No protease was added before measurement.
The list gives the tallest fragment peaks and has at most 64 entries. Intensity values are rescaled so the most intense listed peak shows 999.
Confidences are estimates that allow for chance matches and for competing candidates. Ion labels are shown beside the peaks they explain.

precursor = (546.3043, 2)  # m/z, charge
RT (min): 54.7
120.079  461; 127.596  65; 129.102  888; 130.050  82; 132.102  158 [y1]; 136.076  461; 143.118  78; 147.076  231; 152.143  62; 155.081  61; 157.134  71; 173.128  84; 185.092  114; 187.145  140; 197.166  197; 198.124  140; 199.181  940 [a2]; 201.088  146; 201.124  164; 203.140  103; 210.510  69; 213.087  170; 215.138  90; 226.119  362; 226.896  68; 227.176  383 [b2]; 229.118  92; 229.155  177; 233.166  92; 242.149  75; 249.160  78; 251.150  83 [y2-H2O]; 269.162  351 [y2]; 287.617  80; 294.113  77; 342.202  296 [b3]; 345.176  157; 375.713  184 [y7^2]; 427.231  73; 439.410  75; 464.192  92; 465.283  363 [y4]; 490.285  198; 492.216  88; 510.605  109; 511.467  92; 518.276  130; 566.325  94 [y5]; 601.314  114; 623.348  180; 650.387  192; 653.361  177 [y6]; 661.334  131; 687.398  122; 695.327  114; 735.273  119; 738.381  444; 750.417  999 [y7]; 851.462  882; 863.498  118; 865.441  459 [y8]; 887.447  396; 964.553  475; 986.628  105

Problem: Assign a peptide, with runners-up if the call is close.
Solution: LLDPSTPVHI (99%)

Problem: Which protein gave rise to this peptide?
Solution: DDB1- and CUL4-associated factor 16 (DCAF16, Q9NXF7), residues 80 to 89.

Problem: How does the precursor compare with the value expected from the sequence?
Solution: Using the theoretical m/z of 546.3084, one obtains an error of -7.5 ppm.

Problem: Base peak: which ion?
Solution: m/z 750.417: y7, the last 7 residues (PSTPVHI), charge 1+.

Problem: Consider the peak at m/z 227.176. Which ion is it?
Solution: Ion b2 is the peak at m/z 227.176: the first 2 residues (LL), charge 1+.